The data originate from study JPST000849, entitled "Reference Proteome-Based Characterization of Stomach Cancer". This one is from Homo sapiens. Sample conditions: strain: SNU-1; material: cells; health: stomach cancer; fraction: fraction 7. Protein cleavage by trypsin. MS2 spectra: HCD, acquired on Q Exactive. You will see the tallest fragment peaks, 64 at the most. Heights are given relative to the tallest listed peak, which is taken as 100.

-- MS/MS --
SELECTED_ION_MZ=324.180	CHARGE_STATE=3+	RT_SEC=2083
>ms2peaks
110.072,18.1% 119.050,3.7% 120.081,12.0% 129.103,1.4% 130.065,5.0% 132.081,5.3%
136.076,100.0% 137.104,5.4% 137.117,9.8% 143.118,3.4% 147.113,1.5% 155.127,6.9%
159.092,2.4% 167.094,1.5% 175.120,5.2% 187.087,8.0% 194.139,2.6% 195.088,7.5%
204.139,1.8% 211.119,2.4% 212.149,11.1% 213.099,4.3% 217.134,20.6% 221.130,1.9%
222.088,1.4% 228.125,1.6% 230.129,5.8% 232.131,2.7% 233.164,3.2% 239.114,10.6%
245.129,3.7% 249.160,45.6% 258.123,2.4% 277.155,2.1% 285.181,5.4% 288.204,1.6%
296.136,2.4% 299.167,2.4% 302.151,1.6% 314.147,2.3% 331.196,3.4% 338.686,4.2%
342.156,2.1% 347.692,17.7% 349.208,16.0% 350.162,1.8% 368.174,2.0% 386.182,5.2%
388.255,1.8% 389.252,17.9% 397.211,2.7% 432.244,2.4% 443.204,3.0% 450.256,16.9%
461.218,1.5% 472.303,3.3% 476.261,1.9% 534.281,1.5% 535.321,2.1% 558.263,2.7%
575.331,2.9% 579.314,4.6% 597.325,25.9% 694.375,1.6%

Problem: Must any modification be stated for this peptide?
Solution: Yes, specifically a heavy SILAC label on K8.

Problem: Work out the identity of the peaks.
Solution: H immonium at 110.07, F immonium at 120.08, Y immonium at 136.08, y1-H2O+ at 137.12, y1+ at 155.13, internal-HG-CO at 167.09, y2-H2O+ at 194.14, internal-HG at 195.09, internal-TH-CO at 211.12, y2+ at 212.15, internal-PF-CO at 217.13, y6+++ at 232.13, internal-TH at 239.11, internal-PF at 245.13, a2+ at 249.16, b2+ at 277.16, internal-THG at 296.14, y5++ at 299.17, y3-H2O+ at 331.20, y6-H2O++ at 338.69, y6++ at 347.69, y3+ at 349.21, internal-FTH-H2O at 368.17, internal-FTH at 386.18, y4-H2O+ at 432.24, internal-FTHG at 443.20, y4+ at 450.26, y5-H2O+ at 579.31, y5+ at 597.33, y6+ at 694.38

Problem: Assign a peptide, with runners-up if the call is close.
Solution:
* YIPFTHGK(+8) (confidence 99%)